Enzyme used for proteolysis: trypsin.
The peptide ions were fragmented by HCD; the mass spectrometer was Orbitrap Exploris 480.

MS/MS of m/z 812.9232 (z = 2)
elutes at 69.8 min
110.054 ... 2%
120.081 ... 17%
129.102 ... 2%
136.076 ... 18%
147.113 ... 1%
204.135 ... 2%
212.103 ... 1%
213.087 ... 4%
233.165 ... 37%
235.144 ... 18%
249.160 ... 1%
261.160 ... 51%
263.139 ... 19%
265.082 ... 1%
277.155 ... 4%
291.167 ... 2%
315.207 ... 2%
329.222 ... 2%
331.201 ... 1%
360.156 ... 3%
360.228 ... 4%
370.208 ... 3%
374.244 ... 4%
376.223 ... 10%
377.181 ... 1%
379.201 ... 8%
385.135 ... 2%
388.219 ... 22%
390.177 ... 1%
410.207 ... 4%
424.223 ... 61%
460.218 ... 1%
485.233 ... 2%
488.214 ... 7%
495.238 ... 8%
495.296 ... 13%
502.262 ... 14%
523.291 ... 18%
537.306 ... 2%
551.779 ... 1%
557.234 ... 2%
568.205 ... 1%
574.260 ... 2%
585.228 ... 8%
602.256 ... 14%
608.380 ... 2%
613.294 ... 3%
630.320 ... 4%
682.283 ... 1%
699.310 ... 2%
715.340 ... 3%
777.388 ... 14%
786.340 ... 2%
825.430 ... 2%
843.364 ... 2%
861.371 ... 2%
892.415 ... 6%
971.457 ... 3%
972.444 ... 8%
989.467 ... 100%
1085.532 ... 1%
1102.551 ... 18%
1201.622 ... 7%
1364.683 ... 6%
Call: FIYVIPDFQNPSGK [near certain, 99%]
PTMs: none
Chemical formula: C78H113N17O21
Theoretical neutral mass: 1623.8297 Da
Observed mass: 1623.832 Da
Peak labels:
| m/z | ion |
|---|---|
| 120.081 | immonium F |
| 129.102 | y1-H2O |
| 136.076 | immonium Y |
| 147.113 | y1 |
| 204.135 | y2 |
| 212.103 | int. NP |
| 213.087 | int. PD |
| 233.165 | a2 |
| 235.144 | int. YV-CO |
| 249.160 | int. IY-CO |
| 261.160 | b2 |
| 263.139 | int. YV |
| 277.155 | int. IY |
| 291.167 | y3 |
| 360.156 | int. PDF |
| 370.208 | y4-H2O |
| 376.223 | int. IYV |
| 388.219 | y4 |
| 390.177 | int. FQN |
| 424.223 | b3 |
| 485.233 | y5-NH3 |
| 488.214 | int. PDFQ |
| 495.238 | y9++ |
| 495.296 | a4 |
| 502.262 | y5 |
| 523.291 | b4 |
| 551.779 | y10++ |
| 602.256 | int. PDFQN |
| 613.294 | y6-NH3 |
| 630.320 | y6 |
| 699.310 | int. PDFQNP |
| 777.388 | y7 |
| 892.415 | y8 |
| 971.457 | y9-H2O |
| 972.444 | y9-NH3 |
| 989.467 | y9 |
| 1085.532 | y10-NH3 |
| 1102.551 | y10 |
| 1201.622 | y11 |
| 1364.683 | y12 |